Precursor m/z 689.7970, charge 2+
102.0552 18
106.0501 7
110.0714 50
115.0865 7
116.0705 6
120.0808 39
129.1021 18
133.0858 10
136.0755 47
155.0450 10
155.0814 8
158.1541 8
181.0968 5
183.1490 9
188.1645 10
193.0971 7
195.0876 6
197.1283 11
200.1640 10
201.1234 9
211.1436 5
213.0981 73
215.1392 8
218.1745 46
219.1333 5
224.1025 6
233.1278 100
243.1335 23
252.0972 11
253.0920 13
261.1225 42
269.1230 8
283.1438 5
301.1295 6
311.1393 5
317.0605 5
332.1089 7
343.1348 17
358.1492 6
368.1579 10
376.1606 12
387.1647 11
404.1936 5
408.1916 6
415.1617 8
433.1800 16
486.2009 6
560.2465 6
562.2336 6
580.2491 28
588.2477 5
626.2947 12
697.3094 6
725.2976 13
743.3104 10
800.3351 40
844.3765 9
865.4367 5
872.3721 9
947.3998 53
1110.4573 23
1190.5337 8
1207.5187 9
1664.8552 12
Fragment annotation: 213.0981 is y2 +HG, 376.1606 is y3 +Y, 433.1800 is y4 +G, 580.2491 is y5 +F, 743.3104 is y6 +Y, 800.3351 is y7 +G, 947.3998 is y8 +F, 1110.4573 is y9 +Y, 1207.5187 is y10 +P, 269.1230 is b3 +GNP, 195.0876 is y2-18, 358.1492 is y3-18, 155.0450 is b2-17, 252.0972 is b3-17, 415.1617 is b4-17, 562.2336 is b5-17, 233.1278 is PY-28 internal, 261.1225 is PY internal, 283.1438 is YF-28 internal, 301.1295 is YH internal, 311.1393 is YF internal, 368.1579 is YFG internal, 408.1916 is PYF internal, 110.0714 is immonium H, 120.0808 is immonium F, 136.0755 is immonium Y
Putative peptide: GNPYFGYFGYHG [99%]
Formula: C68H79N15O17
Theoretical neutral mass: 1377.5778 Da
Error: +1.2 ppm
Share of listed intensity explained: 62%
Bonds covered: 9 of 11
Protein: Enamelin (ENAM, Q9NRM1)
Species: Homo sapiens
Neutral mass: 1377.579 Da

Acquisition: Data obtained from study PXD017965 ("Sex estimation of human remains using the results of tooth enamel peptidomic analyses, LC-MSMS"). The sample material stems from Homo sapiens. Conditions of this sample: material: tooth enamel (archaeological remains). Note that the peptides were measured with no protease digestion. Instrument used: Q Exactive.